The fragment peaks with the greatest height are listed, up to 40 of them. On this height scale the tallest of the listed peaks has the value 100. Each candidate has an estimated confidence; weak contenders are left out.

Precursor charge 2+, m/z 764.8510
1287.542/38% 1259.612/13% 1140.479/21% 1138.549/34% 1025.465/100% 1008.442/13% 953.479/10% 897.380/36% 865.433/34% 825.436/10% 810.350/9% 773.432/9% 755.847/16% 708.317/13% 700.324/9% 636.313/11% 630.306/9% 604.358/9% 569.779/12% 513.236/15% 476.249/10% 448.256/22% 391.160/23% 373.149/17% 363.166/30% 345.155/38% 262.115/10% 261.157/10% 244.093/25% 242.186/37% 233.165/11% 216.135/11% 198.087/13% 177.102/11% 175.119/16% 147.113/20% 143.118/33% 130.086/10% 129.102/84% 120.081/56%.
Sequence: EGGFIC[Carbamidomethyl]TC[Carbamidomethyl]RPGFK
Conf.: probable, 90%
Other contenders: none in contention
Chemical formula: C66H101N19O19S2
Theoretical neutral mass: 1527.6963 Da
Mass error: -5.8 ppm
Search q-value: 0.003
Source protein: Low-density lipoprotein receptor-related protein 2 (LRP2, F6ZGI6)
Measured neutral mass: 1527.687 Da
Order not fixed by the main ion series: E1-G3, T7-C8, P10-F12
Peak labels:
147.113  y1 +K
448.256  y4 +PGF
604.358  y5 +R
865.433  y7 +TC[Carbamidomethyl]
1025.465  y8 +C[Carbamidomethyl]
513.236  y8^2
1138.549  y9 +I
569.779  y9^2
244.093  b3 +EGG
391.160  b4 +F
129.102  y1-18
130.086  y1-17
1008.442  y8-17
373.149  b4-18
363.166  a4
755.847  precursor-18^2
120.081  Imm-F

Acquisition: The sample material stems from Equus caballus. Conditions of this sample: material: embryo (conceptus). Enzyme used for proteolysis: trypsin. Data were collected with HCD fragmentation on Q Exactive HF.